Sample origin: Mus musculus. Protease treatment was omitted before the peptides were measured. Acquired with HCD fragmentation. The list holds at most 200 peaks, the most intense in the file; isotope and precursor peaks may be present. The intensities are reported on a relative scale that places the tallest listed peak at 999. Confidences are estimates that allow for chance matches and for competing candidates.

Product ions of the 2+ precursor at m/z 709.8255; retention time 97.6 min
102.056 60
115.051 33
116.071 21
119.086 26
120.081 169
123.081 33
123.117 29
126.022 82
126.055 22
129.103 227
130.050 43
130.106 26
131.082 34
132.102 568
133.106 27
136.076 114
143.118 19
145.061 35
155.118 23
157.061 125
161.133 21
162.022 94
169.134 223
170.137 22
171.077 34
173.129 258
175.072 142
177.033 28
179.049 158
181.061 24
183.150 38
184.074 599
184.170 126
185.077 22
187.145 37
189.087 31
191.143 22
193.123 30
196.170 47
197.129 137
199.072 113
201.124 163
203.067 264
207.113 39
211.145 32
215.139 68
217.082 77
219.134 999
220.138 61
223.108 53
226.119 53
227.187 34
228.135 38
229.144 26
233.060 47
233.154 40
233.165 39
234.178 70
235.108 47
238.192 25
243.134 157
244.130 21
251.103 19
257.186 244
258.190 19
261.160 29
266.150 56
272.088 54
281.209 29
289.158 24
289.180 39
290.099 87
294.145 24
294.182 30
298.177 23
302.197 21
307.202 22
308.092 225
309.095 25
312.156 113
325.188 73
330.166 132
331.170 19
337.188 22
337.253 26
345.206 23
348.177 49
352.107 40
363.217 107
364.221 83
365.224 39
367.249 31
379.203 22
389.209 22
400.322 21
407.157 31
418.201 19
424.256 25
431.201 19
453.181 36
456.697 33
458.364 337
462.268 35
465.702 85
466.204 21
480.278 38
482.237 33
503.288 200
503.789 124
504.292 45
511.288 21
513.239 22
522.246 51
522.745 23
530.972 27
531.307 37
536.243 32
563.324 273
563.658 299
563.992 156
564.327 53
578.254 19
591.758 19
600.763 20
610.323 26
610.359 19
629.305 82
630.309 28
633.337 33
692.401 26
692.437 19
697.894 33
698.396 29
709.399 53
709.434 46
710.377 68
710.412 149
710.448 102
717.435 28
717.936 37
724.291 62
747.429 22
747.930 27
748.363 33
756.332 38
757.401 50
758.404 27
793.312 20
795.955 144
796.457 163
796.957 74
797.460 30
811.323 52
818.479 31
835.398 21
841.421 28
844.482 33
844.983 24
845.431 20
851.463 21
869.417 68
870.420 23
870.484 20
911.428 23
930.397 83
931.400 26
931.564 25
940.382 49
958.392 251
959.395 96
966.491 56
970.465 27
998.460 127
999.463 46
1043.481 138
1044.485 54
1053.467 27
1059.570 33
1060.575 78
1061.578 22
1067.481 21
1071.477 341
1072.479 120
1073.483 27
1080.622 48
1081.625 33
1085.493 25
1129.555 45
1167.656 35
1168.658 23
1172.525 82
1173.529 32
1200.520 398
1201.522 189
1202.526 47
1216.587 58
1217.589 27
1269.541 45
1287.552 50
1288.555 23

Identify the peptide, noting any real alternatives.
SDSYDRSFLESL, 99%

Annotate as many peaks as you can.
| m/z | ion |
|---|---|
| 102.056 | immonium E |
| 120.081 | immonium F |
| 132.102 | y(1) |
| 133.106 | y(1) 13C |
| 136.076 | immonium Y |
| 175.072 | a(2) |
| 201.124 | y(2)-H2O |
| 203.067 | b(2) |
| 219.134 | y(2) |
| 220.138 | y(2) 13C |
| 272.088 | b(3)-H2O |
| 290.099 | b(3) |
| 330.166 | y(3)-H2O |
| 331.170 | y(3)-H2O 13C |
| 348.177 | y(3) |
| 504.292 | internal RSFL |
| 536.243 | b(9)++ |
| 591.758 | b(10)-H2O++ |
| 600.763 | b(10)++ |
| 724.291 | b(6) |
| 793.312 | b(7)-H2O |
| 811.323 | b(7) |
| 851.463 | y(7) |
| 930.397 | a(8) |
| 931.400 | a(8) 13C |
| 940.382 | b(8)-H2O |
| 958.392 | b(8) |
| 959.395 | b(8) 13C |
| 966.491 | y(8) |
| 1043.481 | a(9) |
| 1044.485 | a(9) 13C |
| 1053.467 | b(9)-H2O |
| 1071.477 | b(9) |
| 1072.479 | b(9) 13C |
| 1073.483 | b(9) 13C2 |
| 1129.555 | y(9) |
| 1172.525 | a(10) |
| 1173.529 | a(10) 13C |
| 1200.520 | b(10) |
| 1201.522 | b(10) 13C |
| 1202.526 | b(10) 13C2 |
| 1216.587 | y(10) |
| 1217.589 | y(10) 13C |
| 1269.541 | b(11)-H2O |
| 1287.552 | b(11) |
| 1288.555 | b(11) 13C |

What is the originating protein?
Phenazine biosynthesis-like domain-containing protein 1 (Pbld1, Q9DCG6), residues 166 to 177; the same sequence is also encoded elsewhere (other genes: 1).

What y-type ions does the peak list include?
y1, y2, y3, y7, y8, y9 and y10.

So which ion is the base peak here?
The peak at m/z 219.134 is the ion y(2), which here means the last 2 residues (SL), charge 1+.

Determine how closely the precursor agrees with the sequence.
m/z calculated: 709.8253. Resulting error: +0.2 ppm.